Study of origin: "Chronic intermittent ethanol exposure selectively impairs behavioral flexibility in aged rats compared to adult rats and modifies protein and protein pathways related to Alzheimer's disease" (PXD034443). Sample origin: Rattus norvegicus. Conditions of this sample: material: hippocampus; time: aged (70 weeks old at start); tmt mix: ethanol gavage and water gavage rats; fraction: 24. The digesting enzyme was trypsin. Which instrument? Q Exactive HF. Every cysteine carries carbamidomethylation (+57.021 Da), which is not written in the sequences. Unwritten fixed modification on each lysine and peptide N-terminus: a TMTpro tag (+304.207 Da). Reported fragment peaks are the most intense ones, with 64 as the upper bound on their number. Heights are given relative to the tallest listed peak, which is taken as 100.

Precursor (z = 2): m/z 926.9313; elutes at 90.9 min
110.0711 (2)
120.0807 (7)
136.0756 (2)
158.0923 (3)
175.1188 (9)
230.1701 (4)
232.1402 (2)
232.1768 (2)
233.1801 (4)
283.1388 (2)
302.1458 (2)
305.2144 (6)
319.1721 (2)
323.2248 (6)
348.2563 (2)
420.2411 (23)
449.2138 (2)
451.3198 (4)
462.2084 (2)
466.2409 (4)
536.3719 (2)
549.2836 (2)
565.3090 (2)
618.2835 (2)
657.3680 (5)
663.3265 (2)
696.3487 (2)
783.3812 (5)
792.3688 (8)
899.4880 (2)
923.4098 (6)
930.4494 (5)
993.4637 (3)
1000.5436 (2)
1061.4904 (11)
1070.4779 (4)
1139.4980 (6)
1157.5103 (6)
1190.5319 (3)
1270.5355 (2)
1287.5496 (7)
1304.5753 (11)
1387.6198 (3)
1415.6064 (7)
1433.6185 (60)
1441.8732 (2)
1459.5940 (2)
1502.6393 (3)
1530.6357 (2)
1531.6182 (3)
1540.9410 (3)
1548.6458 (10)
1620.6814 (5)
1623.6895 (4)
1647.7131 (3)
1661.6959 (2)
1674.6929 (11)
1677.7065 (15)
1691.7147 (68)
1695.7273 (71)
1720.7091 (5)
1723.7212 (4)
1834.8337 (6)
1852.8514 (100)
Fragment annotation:
175.1188	y1
232.1402	y2
319.1721	y3
466.2409	y4
565.3090	y5
696.3487	y6
783.3812	y7
930.4494	y8
1061.4904	y9
1190.5319	y10
1304.5753	y11
1433.6185	y12
420.2411	b1
549.2836	b2
663.3265	b3
792.3688	b4
923.4098	b5
1070.4779	b6
1157.5103	b7
1387.6198	b9
158.0923	y1-NH3
302.1458	y3-NH3
449.2138	y4-NH3
1287.5496	y11-NH3
1415.6064	y12-H2O
1139.4980	b7-H2O
1270.5355	b8-H2O
1852.8514	precursor
120.0807	immonium F
305.2144	tag ion
Top candidate: N(deam)ENEMFSMVFSGR (very high, 99%)
Modifications: deamidation on N1 | Formula: C73[13C]7H122N18[15N]2O26S2 | Calculated monoisotopic mass: 1851.8456 Da | Mass error: +1.3 ppm | Explained intensity: 54% | Backbone bonds with an ion: 12 of 12 | Precursor neutral mass: 1851.848 Da